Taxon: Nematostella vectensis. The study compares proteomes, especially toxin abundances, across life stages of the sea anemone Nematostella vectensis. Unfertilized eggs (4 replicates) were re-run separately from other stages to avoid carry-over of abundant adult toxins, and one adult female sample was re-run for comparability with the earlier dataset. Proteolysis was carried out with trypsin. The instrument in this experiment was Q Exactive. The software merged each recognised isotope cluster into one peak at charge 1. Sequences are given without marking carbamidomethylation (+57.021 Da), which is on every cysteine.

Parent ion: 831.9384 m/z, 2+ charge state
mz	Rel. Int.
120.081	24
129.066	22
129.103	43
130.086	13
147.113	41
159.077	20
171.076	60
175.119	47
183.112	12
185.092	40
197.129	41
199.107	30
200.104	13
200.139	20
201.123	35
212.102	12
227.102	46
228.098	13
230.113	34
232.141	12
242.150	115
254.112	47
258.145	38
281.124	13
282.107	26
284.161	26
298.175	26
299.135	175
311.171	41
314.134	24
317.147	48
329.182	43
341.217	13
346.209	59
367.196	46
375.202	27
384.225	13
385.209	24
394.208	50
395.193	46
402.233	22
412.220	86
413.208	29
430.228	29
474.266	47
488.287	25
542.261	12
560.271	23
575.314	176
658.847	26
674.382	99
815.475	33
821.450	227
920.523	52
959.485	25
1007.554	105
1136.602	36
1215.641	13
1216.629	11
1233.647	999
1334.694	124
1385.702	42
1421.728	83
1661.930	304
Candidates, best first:
1) GALSTPESVFVTQAQK: 99%
Modifications: none
Elemental formula: C73H119N19O25
Calculated monoisotopic mass: 1661.8625 Da
Matched intensity: 68%
Taxon: Nematostella vectensis
Measured neutral mass: 1661.862 Da
Fragment annotation: 1233.647 -> y11; 821.450 -> y7; 575.314 -> y5; 1334.694 -> y12; 242.150 -> b3; 1007.554 -> y9; 674.382 -> y6; 412.220 -> b5-H2O; 1421.728 -> y13; 346.209 -> y3; 920.523 -> y8; 474.266 -> y4; 227.102 -> internal-PE; 329.182 -> b4; 129.103 -> y1-H2O; 311.171 -> b4-H2O; 147.113 -> y1; 258.145 -> y2-NH3; 1136.602 -> y10; 201.123 -> internal-LS; 230.113 -> internal-TQ; 199.107 -> internal-TP; 430.228 -> b5; 658.847 -> y12-H2O(2+); 314.134 -> internal-PES; 120.081 -> immonium F; 560.271 -> internal-PESVF; 129.066 -> b2; 402.233 -> a5; 1215.641 -> y11-H2O; 130.086 -> y1-NH3; 200.104 -> internal-QA; 212.102 -> internal-TQ-H2O; 183.112 -> internal-LS-H2O; 1216.629 -> y11-NH3